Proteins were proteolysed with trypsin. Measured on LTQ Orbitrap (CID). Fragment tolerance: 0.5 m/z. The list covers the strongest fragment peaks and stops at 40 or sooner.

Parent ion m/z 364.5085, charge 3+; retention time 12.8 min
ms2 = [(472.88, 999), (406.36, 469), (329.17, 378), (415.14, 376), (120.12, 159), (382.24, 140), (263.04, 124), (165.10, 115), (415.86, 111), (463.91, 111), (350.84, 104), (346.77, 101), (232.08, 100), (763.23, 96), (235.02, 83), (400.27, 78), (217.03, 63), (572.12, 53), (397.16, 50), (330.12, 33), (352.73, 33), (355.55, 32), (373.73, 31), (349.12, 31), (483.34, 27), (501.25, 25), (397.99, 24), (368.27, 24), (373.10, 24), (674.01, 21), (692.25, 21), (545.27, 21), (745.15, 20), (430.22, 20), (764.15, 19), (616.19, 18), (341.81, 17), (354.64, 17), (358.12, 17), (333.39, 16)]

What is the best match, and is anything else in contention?
FDEKGDAPGR
Posterior probability: 0.99

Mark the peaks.
120.12 = F immonium; 165.10 = y3++; 232.08 = y2; 235.02 = a2; 263.04 = b2; 329.17 = y3; 346.77 = b6++; 350.84 = y7++; 373.10 = b7-H2O++; 382.24 = b7++; 400.27 = y4; 406.36 = y8-H2O++; 415.14 = y8++; 463.91 = y9-H2O++; 472.88 = y9++; 572.12 = y6; 692.25 = b6; 763.23 = b7; 764.15 = b7 isotope

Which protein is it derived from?
Metabotropic glutamate receptor 1 (Grm1, P97772), residues 469 to 478.

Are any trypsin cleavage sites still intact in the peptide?
Cleavage was missed after K4, for a total of 1.

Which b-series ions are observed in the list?
b2, b6 and b7.